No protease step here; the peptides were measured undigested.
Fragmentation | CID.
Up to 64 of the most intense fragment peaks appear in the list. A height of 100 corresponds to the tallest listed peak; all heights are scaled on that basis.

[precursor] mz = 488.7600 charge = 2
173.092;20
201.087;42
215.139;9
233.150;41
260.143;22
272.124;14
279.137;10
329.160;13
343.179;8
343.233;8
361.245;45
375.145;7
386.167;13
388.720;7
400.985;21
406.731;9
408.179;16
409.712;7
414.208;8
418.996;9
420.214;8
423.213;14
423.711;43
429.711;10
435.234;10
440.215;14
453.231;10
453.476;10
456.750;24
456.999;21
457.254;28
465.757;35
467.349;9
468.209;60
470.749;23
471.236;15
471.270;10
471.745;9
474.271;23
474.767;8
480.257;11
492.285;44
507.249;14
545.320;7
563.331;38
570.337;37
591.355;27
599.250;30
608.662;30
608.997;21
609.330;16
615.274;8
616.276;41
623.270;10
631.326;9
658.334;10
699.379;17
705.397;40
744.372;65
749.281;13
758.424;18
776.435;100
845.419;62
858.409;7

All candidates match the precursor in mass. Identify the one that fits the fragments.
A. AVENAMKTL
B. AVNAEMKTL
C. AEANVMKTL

AEANVMKTL, option C. Series b and y, matched ions: 8 for A, 7 for B and 14 for C.

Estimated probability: 0.99
Ion assignments:
- 233.15: y2
- 361.25: y3
- 492.29: y4
- 591.36: y5
- 705.40: y6
- 776.44: y7
- 388.72: y7^2
- 201.09: b2
- 272.12: b3
- 386.17: b4
- 616.28: b6
- 744.37: b7
- 845.42: b8
- 423.21: b8^2
- 215.14: y2-H2O
- 343.23: y3-H2O
- 474.27: y4-H2O
- 758.42: y7-H2O
- 468.21: b5-NH3
- 599.25: b6-NH3
- 414.21: b8-H2O^2
- 173.09: a2
- 260.14: internal-MK